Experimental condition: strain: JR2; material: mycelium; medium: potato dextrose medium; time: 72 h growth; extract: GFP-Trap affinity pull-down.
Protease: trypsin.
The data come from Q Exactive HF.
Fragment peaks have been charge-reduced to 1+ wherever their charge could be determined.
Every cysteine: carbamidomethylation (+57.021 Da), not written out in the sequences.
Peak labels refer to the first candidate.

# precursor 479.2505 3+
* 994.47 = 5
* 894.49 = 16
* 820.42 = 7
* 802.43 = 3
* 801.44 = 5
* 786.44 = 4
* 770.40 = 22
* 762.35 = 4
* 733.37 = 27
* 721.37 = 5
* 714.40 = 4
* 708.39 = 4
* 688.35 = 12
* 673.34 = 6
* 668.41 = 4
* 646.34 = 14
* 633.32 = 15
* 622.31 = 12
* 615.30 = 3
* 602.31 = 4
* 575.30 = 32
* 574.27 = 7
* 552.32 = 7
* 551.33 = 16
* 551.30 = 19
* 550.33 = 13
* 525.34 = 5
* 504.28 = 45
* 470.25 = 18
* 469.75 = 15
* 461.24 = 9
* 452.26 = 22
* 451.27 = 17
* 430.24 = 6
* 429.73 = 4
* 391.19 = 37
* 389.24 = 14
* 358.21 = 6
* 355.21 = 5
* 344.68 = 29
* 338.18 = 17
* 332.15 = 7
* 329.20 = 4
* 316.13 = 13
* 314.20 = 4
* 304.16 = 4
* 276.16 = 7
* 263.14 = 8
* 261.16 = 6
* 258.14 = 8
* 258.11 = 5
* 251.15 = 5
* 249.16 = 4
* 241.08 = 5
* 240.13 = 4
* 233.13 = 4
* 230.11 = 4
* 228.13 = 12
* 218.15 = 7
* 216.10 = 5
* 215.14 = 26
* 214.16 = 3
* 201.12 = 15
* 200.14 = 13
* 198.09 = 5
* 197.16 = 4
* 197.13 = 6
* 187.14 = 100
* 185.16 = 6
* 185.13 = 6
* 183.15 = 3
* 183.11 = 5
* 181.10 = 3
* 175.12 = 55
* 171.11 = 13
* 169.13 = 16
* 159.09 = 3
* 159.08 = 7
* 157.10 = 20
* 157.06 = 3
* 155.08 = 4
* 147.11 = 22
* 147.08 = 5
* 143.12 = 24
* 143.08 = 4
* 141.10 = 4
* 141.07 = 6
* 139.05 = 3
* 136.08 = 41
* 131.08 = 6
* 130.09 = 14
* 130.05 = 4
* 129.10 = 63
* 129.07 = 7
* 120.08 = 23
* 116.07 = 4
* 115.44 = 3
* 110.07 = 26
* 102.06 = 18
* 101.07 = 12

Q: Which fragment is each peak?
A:
147.11 → y1 +K
276.16 → y2 +E
389.24 → y3 +L
575.30 → y5 +AD
646.34 → y6 +A
733.37 → y7 +S
994.47 → y10 +SSS
215.14 → b2 +TI
129.10 → y1-H2O
130.09 → y1-NH3
258.14 → y2-H2O
197.13 → b2-H2O
187.14 → a2
198.09 → int GAS-H2O
216.10 → int GAS
228.13 → int VGA
230.11 → int SAA
258.11 → int AAD
102.06 → immonium E

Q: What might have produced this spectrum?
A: TIVGASSSSAADLEK, high

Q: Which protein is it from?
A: Saccharopine dehydrogenase [NADP(+), L-glutamate-forming] (BJF96_g1439, A0A2J8FL64), residues 284 to 298.

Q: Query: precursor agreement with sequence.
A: Since the calculated m/z is 479.2473, the error works out to +6.6 ppm.